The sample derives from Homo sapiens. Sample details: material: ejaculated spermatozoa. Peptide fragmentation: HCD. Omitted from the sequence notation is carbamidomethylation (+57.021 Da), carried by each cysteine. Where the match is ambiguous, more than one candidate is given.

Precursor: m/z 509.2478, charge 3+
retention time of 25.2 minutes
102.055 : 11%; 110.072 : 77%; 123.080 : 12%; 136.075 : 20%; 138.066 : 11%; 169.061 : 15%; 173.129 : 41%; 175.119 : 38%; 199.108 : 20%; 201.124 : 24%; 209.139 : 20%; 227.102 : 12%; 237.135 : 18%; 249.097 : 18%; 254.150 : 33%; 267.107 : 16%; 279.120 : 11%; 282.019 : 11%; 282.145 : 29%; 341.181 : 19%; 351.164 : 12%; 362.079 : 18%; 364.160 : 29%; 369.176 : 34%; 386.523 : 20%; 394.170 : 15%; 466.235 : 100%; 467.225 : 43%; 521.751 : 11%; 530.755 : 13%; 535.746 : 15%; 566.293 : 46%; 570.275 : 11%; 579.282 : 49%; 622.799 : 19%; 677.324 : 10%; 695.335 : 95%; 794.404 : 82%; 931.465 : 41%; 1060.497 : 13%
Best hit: (pyro)-QGLSPEHVEVYER, 99%
Mods: cyclisation to pyroglutamate on the N-terminus; Calculated monoisotopic mass: 1524.7209 Da; Source protein: Protamine-2 (PRM2, P04554); Protein's organism: Homo sapiens
What each peak is:
695.335 y5
794.404 y6
110.072 Imm-H
579.282 y9++
566.293 y4
467.225 y3
173.129 internal LS-CO
931.465 y7
175.119 y1
369.176 b4
254.150 a3
364.160 internal PEH
282.145 b3
201.124 internal LS
136.075 Imm-Y
209.139 internal HV-CO
199.108 internal PE-CO
622.799 y10++
341.181 a4
237.135 internal HV
249.097 internal EH-H2O
267.107 internal EH
169.061 b2
530.755 y8++
1060.497 y8
351.164 b4-H2O
227.102 internal PE
570.275 y9-H2O++
102.055 Imm-E
677.324 y5-H2O